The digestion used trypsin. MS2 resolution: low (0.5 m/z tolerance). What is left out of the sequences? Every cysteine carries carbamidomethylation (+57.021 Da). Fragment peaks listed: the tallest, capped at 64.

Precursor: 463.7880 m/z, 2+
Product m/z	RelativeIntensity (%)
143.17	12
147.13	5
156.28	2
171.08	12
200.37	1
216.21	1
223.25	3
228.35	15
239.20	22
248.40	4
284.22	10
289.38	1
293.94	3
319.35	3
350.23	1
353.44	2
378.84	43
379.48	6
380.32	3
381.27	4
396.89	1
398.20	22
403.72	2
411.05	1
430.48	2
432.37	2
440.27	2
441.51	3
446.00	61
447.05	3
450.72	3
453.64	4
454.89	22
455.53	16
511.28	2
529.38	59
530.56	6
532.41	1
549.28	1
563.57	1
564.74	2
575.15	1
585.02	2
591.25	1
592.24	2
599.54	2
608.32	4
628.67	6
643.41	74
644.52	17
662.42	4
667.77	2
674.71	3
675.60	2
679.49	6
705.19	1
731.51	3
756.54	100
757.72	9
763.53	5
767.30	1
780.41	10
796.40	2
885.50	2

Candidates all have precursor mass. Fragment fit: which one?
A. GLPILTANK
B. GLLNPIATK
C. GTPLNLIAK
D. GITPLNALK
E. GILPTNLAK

Best fit: B

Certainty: high, 99%
Marked peaks: 143.17 is a2; 147.13 is y1; 171.08 is b2; 284.22 is b3; 319.35 is y3; 378.84 is y7^2; 381.27 is b4-17; 398.20 is b4; 454.89 is p-18^2; 511.28 is y5-18; 529.38 is y5; 530.56 is y5+i; 608.32 is b6; 643.41 is y6; 644.52 is y6+i; 662.42 is b7-17; 679.49 is b7; 756.54 is y7; 757.72 is y7+i; 763.53 is b8-17; 780.41 is b8